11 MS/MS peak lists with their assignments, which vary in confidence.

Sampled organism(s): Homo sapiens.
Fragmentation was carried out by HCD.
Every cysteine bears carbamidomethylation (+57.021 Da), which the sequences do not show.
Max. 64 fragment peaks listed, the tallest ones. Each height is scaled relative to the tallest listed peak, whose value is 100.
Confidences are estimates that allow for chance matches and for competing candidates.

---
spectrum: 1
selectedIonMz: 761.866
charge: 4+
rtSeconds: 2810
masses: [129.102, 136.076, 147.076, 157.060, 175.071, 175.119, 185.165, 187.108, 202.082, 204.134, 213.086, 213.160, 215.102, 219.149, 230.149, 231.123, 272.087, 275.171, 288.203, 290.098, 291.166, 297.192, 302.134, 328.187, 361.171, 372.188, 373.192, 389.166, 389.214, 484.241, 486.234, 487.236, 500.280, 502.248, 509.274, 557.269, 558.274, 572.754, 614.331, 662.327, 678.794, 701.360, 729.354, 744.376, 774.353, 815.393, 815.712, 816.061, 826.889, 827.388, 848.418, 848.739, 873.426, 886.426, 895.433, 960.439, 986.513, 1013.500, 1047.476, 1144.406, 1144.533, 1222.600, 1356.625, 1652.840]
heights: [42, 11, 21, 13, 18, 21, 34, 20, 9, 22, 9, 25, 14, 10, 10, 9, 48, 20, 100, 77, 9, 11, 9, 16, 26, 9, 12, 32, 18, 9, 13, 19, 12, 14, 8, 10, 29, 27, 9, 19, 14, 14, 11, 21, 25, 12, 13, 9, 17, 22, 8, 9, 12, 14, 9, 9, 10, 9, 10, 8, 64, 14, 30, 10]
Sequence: SSDVLVFDYTKHPAKPDPSGECNPDLR (99%)
Calculated monoisotopic mass: 3043.4345 Da
Peaks accounted for:
136.076: Y immonium
147.076: a2
157.060: b2-H2O
175.071: b2
175.119: y1
185.165: int(VL-CO)
187.108: int(DV-CO)
213.086: int(PD)
213.160: int(VL)
215.102: int(DV)
230.149: int(TK)
272.087: b3-H2O
288.203: y2
290.098: b3
297.192: int(PAK)
302.134: int(SDV)
328.187: int(DVL)
361.171: a4
389.166: b4
484.241: b5-H2O
500.280: y4
502.248: b5
509.274: int(PAKPD)
572.754: y10^2+
614.331: y5
678.794: y12^2+
774.353: y6
826.889: y15^2+
827.388: y15^2+ 13C

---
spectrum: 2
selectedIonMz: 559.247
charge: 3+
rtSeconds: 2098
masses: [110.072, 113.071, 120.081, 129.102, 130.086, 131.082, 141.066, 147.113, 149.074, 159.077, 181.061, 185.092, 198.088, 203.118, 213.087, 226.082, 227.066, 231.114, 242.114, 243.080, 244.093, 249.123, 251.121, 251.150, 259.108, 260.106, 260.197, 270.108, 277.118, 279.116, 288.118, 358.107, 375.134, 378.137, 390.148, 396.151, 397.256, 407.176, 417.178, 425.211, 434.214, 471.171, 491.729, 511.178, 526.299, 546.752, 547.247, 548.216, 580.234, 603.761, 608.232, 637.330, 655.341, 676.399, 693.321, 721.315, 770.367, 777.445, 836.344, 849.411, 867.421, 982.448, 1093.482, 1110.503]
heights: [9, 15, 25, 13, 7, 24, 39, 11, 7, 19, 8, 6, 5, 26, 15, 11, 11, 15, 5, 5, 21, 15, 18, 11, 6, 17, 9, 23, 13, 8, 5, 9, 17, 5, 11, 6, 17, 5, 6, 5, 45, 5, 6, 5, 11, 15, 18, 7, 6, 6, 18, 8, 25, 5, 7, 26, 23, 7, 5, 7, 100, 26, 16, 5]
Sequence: GTEFMQDPDEEHLK (99%)
Calculated monoisotopic mass: 1674.7196 Da
Peaks accounted for:
110.072: H immonium
120.081: F immonium
129.102: y1-H2O
130.086: y1-NH3
131.082: a2
141.066: b2-H2O
147.113: y1
159.077: b2
185.092: int(DP-CO)
213.087: int(DP)
244.093: int(QD)
249.123: int(EF-CO)
251.121: int(FM-CO)
251.150: int(HL)
259.108: int(EF-H2O)
260.106: int(MQ)
260.197: y2
270.108: b3-H2O
277.118: int(EF)
279.116: int(FM)
288.118: b3
375.134: int(MQD)
396.151: int(EEH)
397.256: y3
407.176: int(FMQ)
417.178: b4-H2O
425.211: y7-H2O^2+
434.214: y7^2+
471.171: int(PDEE)
491.729: y8^2+
511.178: int(DEEH)
526.299: y4
546.752: y9-H2O^2+
547.247: y9-NH3^2+
548.216: b5-H2O
608.232: int(PDEEH)
637.330: y5-H2O
655.341: y5
721.315: int(PDEEHL)
770.367: y6
849.411: y7-H2O
867.421: y7
982.448: y8
1093.482: y9-NH3
1110.503: y9

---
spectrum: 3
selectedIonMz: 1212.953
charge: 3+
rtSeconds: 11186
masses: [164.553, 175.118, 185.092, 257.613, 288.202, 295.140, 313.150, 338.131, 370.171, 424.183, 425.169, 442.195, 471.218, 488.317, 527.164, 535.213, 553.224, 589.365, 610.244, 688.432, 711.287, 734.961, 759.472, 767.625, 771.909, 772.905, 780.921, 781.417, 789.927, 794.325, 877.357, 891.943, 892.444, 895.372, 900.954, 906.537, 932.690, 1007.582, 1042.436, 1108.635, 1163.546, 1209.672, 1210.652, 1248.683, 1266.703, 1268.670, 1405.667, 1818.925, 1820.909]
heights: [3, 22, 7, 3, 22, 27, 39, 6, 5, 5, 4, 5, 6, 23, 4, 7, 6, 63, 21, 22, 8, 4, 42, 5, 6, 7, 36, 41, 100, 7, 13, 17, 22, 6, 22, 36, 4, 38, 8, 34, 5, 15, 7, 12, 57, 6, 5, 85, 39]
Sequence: (carb)-QELPREKYLTWASRQEPSQGTTTFAVTSILR (90%)
Calculated monoisotopic mass: 3635.8696 Da
Peaks accounted for:
175.118: y1
185.092: int(PS)
288.202: y2
295.140: int(PSQ-H2O)
313.150: int(PSQ)
370.171: int(PSQG)
471.218: int(PSQGT)
488.317: y4
589.365: y5
688.432: y6
759.472: y7
780.921: y15-H2O^2+
781.417: y15-NH3^2+
789.927: y15^2+
906.537: y8
1007.582: y9
1108.635: y10
1209.672: y11
1248.683: y12-H2O
1266.703: y12
1818.925: y17-NH3

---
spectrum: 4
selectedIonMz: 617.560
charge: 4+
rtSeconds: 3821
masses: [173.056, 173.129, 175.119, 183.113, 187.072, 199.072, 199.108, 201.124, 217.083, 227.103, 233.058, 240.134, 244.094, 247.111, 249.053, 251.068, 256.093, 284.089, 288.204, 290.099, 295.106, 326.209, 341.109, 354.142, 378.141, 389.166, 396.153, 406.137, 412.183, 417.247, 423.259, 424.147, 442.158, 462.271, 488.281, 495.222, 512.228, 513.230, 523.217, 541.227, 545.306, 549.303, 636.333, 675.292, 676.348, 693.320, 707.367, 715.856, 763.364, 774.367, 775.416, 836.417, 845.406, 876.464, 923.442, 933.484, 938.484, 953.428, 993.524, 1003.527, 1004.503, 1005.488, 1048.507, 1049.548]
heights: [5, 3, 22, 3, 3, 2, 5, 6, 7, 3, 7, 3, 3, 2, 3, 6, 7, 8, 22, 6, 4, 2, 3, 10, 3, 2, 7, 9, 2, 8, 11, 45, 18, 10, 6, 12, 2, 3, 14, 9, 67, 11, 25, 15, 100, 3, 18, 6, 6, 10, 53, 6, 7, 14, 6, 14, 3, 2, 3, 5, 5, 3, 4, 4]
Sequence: (carb)-FVEGLRVFDKEGNGTVMGAELR (90%)
Calculated monoisotopic mass: 2466.2325 Da
Peaks accounted for:
173.129: int(TV-CO)
175.119: y1
183.113: int(TV-H2O)
187.072: int(EG)
201.124: int(TV)
288.204: y2
417.247: y3
488.281: y4
545.306: y5
676.348: y6
775.416: y7
876.464: y8
933.484: y9

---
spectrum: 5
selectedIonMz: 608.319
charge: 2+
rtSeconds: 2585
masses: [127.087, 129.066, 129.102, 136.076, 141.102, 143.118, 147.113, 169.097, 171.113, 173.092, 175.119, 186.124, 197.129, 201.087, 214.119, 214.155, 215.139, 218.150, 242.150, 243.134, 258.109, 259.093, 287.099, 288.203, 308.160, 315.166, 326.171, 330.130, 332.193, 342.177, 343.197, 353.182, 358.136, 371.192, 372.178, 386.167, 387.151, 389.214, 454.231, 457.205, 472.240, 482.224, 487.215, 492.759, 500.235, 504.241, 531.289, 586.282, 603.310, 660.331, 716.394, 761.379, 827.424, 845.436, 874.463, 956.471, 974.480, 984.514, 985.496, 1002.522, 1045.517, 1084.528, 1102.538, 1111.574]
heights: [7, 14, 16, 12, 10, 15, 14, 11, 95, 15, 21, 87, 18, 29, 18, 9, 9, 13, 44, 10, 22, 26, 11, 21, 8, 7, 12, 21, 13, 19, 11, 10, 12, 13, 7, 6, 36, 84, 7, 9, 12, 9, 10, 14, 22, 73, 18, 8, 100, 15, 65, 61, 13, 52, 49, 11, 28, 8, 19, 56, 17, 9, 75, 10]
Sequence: IGAEEIVDGNAK (99%)
Calculated monoisotopic mass: 1214.6143 Da
Peaks accounted for:
129.066: int(GA)
129.102: y1-H2O
143.118: a2
147.113: y1
171.113: b2
173.092: int(AE-CO)
201.087: int(AE)
214.155: a3
215.139: int(EI-CO)
218.150: y2
242.150: b3
243.134: int(EI)
258.109: int(GAE)
259.093: int(EE)
287.099: int(DGN)
315.166: y3-NH3
330.130: int(AEE)
332.193: y3
343.197: a4
353.182: b4-H2O
358.136: int(DGNA)
371.192: b4
372.178: int(EEI)
386.167: int(VDGN)
387.151: int(GAEE)
389.214: y4
472.240: a5
482.224: b5-H2O
487.215: y5-NH3
500.235: b5
504.241: y5
586.282: y6-NH3
603.310: y6
716.394: y7
845.436: y8
956.471: y9-H2O
974.480: y9
1045.517: y10
1084.528: y11-H2O
1102.538: y11

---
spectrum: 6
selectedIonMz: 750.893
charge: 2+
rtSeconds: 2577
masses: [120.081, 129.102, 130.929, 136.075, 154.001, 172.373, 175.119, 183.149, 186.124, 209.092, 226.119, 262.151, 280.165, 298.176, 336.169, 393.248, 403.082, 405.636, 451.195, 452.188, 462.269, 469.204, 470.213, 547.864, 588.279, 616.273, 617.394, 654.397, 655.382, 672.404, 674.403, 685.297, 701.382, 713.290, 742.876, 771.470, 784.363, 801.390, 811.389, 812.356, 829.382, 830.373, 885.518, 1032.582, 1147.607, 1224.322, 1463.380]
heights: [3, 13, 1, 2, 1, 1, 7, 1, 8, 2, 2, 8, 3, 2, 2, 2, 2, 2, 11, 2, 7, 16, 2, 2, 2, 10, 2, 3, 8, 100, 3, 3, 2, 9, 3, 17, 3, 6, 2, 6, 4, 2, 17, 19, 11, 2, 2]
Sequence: (pyro)-QGGKDFNVPLSISR (99%)
Calculated monoisotopic mass: 1499.7732 Da
Peaks accounted for:
120.081: F immonium
175.119: y1
186.124: int(GK)
262.151: y2
280.165: int(PLS-H2O)
298.176: int(PLS)
336.169: b4-H2O
451.195: b5-H2O
462.269: y4
469.204: b5
588.279: a6
616.273: b6
654.397: y6-H2O
655.382: y6-NH3
672.404: y6
713.290: b7-NH3
771.470: y7
801.390: a8
812.356: b8-NH3
829.382: b8
885.518: y8
1032.582: y9
1147.607: y10

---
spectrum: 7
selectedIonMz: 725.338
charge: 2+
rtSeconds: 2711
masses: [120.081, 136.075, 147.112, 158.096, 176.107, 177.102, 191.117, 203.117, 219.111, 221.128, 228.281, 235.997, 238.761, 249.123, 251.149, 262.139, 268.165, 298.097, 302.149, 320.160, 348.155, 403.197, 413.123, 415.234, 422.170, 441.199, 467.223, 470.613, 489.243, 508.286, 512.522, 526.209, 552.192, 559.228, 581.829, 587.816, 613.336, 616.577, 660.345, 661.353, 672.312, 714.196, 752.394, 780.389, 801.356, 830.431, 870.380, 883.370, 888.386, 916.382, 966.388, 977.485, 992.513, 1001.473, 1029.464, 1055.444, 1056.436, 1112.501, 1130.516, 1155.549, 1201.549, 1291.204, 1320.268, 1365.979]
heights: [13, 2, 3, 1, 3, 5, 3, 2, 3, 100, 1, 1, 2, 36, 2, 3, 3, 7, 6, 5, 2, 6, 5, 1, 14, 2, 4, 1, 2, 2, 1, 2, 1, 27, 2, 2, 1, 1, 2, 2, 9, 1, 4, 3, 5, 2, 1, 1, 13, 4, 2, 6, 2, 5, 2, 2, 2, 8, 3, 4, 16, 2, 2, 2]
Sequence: TFAQ(deam)LSELHCDK (99%)
Calculated monoisotopic mass: 1448.6606 Da
Peaks accounted for:
120.081: F immonium
147.112: y1
191.117: int(FA-CO)
219.111: int(FA)
221.128: a2
249.123: b2
251.149: int(LH)
262.139: y2
298.097: int(HC)
302.149: b3-H2O
320.160: b3
348.155: int(FAQ(deam))
413.123: int(HCD)
422.170: y3
467.223: int(SELH)
526.209: int(LHCD)
559.228: y4
672.312: y5
801.356: y6
870.380: y7-H2O
888.386: y7
1001.473: y8
1112.501: y9-H2O
1130.516: y9
1201.549: y10

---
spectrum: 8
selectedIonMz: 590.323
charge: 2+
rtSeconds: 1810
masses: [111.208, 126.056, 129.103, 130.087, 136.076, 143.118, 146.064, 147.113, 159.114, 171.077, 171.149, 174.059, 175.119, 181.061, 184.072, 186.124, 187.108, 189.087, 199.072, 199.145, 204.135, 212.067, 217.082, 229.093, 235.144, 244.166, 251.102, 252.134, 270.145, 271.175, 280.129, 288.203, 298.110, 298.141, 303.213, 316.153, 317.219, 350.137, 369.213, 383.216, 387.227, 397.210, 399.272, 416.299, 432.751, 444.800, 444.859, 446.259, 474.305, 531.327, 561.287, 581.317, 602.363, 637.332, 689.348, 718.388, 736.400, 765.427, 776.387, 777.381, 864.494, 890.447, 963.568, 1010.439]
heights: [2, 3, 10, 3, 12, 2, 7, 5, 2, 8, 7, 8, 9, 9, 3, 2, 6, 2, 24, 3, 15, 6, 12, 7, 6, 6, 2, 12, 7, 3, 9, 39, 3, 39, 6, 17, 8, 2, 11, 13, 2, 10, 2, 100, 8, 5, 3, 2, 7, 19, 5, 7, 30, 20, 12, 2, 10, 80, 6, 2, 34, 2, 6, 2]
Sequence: ESVVYADIRK (99%)
Calculated monoisotopic mass: 1178.6295 Da
Peaks accounted for:
129.103: y1-H2O
130.087: y1-NH3
136.076: Y immonium
147.113: y1
159.114: int(SV-CO)
171.149: int(VV-CO)
187.108: int(SV)
189.087: a2
199.072: b2-H2O
199.145: int(VV)
217.082: b2
298.141: b3-H2O
303.213: y2
316.153: b3
350.137: int(YAD)
383.216: y6^2+
397.210: b4-H2O
399.272: y3-NH3
416.299: y3
432.751: y7^2+
531.327: y4
581.317: precursor-H2O^2+
602.363: y5
765.427: y6
864.494: y7
963.568: y8

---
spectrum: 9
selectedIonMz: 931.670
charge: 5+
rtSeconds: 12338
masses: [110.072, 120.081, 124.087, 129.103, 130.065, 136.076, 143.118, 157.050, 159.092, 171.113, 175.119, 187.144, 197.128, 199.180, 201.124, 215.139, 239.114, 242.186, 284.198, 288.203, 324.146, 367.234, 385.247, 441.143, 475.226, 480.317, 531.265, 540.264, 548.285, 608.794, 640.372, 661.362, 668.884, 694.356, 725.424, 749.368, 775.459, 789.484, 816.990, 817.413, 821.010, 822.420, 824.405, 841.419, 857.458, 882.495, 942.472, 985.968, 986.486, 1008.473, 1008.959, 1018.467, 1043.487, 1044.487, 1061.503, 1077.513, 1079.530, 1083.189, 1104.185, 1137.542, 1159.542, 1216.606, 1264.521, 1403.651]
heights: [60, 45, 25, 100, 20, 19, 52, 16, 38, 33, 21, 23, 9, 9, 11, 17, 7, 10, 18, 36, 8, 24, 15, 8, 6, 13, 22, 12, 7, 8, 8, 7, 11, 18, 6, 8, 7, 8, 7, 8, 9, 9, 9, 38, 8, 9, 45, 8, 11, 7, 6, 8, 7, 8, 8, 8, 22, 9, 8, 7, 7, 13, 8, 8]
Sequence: AQSKRGILTLKYPIEHGIITNWDDMEKIWHHTFYNELR as its M+1 isotope (25%) or AQ(deam)SKRGILTLKYPIEHGIITNWDDMEKIWHHTFYNELR (15%) or AQSKRGILTLKYPIEHGIITN(deam)WDDMEKIWHHTFYNELR (15%) or something unlisted (45%)
Peaks accounted for for the leading candidate:
110.072: H immonium
120.081: F immonium
136.076: Y immonium
143.118: int(GI-CO)
159.092: W immonium
171.113: int(GI)
175.119: y1
187.144: int(LT-CO)
197.128: int(LT-H2O)
215.139: int(LT)
239.114: int(HT)
242.186: int(LK)
284.198: int(GIL)
288.203: y2
324.146: int(WH)
385.247: int(GILT)
531.265: y8-H2O^2+
540.264: y8^2+
608.794: y9^2+
694.356: y5
749.368: y11-H2O^2+
822.420: y12^2+
824.405: y6-NH3
841.419: y6
942.472: y7
1061.503: y8-H2O
1079.530: y8
1216.606: y9

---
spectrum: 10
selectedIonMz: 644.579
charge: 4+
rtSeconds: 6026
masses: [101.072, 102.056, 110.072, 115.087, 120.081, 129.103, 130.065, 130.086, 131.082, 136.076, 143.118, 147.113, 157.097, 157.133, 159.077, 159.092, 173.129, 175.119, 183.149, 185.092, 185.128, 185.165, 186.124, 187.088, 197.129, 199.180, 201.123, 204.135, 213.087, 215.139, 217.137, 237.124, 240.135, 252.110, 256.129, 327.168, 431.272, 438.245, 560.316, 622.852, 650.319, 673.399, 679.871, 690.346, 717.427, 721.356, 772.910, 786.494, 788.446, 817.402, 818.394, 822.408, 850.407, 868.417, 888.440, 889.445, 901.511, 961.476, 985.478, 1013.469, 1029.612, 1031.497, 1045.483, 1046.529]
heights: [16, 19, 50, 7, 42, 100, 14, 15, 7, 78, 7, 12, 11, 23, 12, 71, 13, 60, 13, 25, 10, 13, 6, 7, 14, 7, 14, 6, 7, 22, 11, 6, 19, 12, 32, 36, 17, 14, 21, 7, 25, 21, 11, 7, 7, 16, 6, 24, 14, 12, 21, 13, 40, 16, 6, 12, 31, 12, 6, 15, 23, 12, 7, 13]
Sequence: ELGRPDAEYWNSQKDLLEQKR (99%)
Calculated monoisotopic mass: 2574.2827 Da
Peaks accounted for:
101.072: Q immonium
102.056: a1
136.076: Y immonium
159.092: W immonium
175.119: y1
185.092: int(PD-CO)
213.087: int(PD)
215.139: a2
431.272: y3
438.245: b4-H2O
560.316: y4
622.852: y10^2+
650.319: b6-H2O
673.399: y5
679.871: y11^2+
721.356: b7-H2O
772.910: y12^2+
786.494: y6
850.407: b8-H2O
868.417: b8
901.511: y7
1013.469: b9-H2O
1029.612: y8
1031.497: b9

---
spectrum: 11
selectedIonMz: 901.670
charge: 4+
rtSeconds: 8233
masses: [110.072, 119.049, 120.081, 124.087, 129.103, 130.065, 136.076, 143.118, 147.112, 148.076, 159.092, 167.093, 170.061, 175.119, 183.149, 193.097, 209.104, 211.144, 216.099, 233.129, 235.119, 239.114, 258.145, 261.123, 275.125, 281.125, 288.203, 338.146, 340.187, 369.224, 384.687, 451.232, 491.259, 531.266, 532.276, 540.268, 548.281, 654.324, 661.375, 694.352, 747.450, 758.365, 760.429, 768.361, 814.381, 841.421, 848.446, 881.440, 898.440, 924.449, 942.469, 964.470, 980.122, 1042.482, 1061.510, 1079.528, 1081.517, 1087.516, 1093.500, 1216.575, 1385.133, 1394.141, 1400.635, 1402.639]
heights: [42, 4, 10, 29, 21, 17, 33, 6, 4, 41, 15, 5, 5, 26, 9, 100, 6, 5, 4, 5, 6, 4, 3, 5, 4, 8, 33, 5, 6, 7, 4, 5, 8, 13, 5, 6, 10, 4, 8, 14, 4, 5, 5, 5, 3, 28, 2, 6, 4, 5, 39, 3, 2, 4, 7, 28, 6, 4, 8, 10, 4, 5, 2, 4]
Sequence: KYPMEHGIITNWDDMEKIWHHTFYNELR (90%)
Calculated monoisotopic mass: 3602.6864 Da
Peaks accounted for:
110.072: H immonium
120.081: F immonium
136.076: Y immonium
159.092: W immonium
175.119: y1
216.099: int(TN)
233.129: int(YP-CO)
239.114: int(HT)
258.145: int(EK)
261.123: int(YP)
275.125: int(HH)
288.203: y2
531.266: y8-H2O^2+
540.268: y8^2+
694.352: y5
841.421: y6
924.449: y7-H2O
942.469: y7
1061.510: y8-H2O
1079.528: y8
1216.575: y9